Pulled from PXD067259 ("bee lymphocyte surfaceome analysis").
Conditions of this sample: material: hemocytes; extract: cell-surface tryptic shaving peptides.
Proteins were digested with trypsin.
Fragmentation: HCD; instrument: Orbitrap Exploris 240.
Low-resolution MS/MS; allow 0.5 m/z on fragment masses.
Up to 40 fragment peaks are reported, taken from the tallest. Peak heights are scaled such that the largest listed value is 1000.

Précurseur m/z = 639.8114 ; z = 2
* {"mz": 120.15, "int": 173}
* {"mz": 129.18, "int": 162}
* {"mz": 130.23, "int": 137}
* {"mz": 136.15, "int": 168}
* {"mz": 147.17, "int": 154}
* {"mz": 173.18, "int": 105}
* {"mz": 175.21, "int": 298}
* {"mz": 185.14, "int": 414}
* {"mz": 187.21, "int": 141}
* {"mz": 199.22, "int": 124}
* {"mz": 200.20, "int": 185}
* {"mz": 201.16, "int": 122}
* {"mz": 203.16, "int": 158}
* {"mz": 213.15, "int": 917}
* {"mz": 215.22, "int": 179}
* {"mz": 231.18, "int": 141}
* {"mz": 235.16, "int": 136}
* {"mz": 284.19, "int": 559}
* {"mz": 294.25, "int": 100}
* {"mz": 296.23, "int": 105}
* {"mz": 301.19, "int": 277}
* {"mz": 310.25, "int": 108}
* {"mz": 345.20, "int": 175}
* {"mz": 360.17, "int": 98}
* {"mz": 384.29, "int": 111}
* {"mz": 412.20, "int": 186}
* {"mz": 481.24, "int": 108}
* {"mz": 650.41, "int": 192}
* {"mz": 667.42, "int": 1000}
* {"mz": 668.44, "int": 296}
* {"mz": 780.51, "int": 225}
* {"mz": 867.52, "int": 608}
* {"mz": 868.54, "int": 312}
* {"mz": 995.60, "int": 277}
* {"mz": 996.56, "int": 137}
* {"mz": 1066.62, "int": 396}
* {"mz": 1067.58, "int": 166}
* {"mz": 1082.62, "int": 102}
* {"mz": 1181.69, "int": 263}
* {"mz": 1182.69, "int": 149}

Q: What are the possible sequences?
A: PDAQSLPTMYR - near certain

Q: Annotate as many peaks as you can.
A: 175.21 (y1) | 667.42 (y5) | 780.51 (y6) | 867.52 (y7) | 995.60 (y8) | 1066.62 (y9) | 1181.69 (y10) | 213.15 (b2) | 284.19 (b3) | 412.20 (b4) | 650.41 (y5-NH3) | 481.24 (b5-H2O) | 185.14 (a2) | 384.29 (a4) | 136.15 (imm(Y)) | 668.44 (y5 13C) | 868.54 (y7 13C) | 996.56 (y8 13C) | 1067.58 (y9 13C) | 1182.69 (y10 13C)

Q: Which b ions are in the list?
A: b2, b3 and b4.

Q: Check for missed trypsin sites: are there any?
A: None present.

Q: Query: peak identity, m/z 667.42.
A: m/z 667.42 is due to y5, that is, the last 5 residues (PTMYR), charge 1+.